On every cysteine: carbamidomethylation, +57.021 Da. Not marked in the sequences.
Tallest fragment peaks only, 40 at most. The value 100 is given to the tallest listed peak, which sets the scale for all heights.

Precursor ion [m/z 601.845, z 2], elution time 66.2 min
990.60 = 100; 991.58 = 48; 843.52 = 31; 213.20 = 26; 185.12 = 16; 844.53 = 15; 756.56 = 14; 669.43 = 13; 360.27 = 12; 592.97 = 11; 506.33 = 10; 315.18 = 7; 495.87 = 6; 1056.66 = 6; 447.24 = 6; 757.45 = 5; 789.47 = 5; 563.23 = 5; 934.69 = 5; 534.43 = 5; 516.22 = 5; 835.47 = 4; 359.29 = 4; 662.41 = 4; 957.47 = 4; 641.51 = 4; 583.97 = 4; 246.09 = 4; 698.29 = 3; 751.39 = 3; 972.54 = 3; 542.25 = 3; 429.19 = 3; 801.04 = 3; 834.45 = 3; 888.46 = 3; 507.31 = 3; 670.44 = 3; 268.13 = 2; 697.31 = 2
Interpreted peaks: 185.12 [a2] | 213.20 [b2] | 246.09 [y2] | 359.29 [y3] | 360.27 [b3] | 429.19 [b4-H2O] | 447.24 [b4] | 495.87 [y8^2] | 506.33 [y4] | 507.31 [y4+i] | 516.22 [b5-H2O] | 534.43 [b5] | 592.97 [prec-H2O^2] | 669.43 [y5] | 670.44 [y5+i] | 697.31 [b6] | 756.56 [y6] | 757.45 [y6+i] | 843.52 [y7] | 957.47 [b8] | 972.54 [y8-H2O] | 990.60 [y8] | 991.58 [y8+i] | 1056.66 [b9]
Candidates:
#1 VLFSSYFIVK (99%)
Elemental formula: C61H91N11O14
Theoretical neutral mass: 1201.6747 Da
Protein match: DoxX family protein (H641_02078, U1FE81)
Taxon: Cutibacterium granulosum
Stretches of unproven order: V1-L2

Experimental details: This one is from Cutibacterium granulosum DSM 20700. The proteins underwent trypsin digestion. For these measurements the instrument was Orbitrap Fusion Lumos and fragmentation was done by CID. The fragment scans are low resolution (about ±0.5 m/z).